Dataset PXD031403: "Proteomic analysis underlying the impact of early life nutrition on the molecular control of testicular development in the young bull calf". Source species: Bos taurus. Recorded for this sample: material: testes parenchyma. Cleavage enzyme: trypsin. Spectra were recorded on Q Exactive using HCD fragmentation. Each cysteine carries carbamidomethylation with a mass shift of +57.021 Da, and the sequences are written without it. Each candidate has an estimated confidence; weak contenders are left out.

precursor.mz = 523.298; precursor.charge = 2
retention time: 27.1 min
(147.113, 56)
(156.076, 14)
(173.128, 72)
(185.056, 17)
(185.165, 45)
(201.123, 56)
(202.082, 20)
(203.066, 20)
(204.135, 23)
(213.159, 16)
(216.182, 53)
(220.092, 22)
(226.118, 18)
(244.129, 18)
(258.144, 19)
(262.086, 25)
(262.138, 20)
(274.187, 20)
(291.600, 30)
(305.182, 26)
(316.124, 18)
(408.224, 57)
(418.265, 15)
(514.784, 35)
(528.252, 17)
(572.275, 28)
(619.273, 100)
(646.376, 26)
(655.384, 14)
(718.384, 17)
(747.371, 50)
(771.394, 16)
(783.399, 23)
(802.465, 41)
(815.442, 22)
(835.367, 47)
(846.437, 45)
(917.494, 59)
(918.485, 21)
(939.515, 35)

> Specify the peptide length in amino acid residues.
10 residues long.

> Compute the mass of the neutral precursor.
The m/z less the proton mass (1.00728), all multiplied by 2, is 1044.581 Da.

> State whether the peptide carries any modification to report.
Negative.

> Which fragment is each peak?
147.113 is y1, 204.135 is y2, 226.118 is b2-H2O, 244.129 is b2, 305.182 is y3, 418.265 is y4, 514.784 is prec-NH3++, 646.376 is y6, 802.465 is y8, 917.494 is y9

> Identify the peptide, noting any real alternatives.
KDGVVEITGK
Conf.: 99%
Other contenders: none

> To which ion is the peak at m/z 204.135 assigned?
Peak at m/z 204.135, assigned y2: the last 2 residues (GK), charge 1+.